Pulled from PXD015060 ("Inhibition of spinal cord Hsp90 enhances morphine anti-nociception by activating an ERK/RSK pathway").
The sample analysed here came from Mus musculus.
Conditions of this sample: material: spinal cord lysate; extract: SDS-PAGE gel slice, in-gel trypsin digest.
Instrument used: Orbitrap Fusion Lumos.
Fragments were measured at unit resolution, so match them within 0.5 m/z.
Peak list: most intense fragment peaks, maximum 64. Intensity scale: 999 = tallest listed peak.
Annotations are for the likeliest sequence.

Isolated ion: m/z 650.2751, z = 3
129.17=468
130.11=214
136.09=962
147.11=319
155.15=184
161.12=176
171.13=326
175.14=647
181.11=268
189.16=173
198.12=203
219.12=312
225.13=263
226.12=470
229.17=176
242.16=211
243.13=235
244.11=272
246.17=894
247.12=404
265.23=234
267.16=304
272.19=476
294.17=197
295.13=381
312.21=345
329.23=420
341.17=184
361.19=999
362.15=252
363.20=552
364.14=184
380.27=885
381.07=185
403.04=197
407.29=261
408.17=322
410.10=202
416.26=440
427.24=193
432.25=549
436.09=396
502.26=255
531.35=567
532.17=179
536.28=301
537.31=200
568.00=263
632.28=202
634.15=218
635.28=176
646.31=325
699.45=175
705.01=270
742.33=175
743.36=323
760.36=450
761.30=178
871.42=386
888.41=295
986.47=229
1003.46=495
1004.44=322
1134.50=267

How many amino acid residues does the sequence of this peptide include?
15 residues in total.

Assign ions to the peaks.
147.11: y1; 416.26: y3; 646.31: y5; 760.36: y6; 888.41: y7; 1003.46: y8; 502.26: y8^2; 1134.50: y9; 568.00: y9^2; 243.13: b2; 410.10: b3; 129.17: y1-H2O; 242.16: y2-H2O; 742.33: y6-H2O; 986.47: y8-NH3; 705.01: y11-H2O^2; 225.13: b2-H2O; 634.15: b5-H2O; 531.35: y4 or b8^2; 136.09: imm(Y); 761.30: y6 iso1; 1004.44: y8 iso1

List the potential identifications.
QNS(+79.97)LEYMDQNDDRLK
Posterior probability: 98%

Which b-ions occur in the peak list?
b2 and b3.

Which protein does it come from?
Hepatic and glial cell adhesion molecule (Hepacam, Q640R3), residues 278 to 292.

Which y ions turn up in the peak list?
y1, y3, y5, y6, y7, y8 and y9.

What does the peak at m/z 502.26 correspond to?
m/z 502.26 corresponds to y8^2, i.e. the last 8 residues (DQNDDRLK), charge 2+.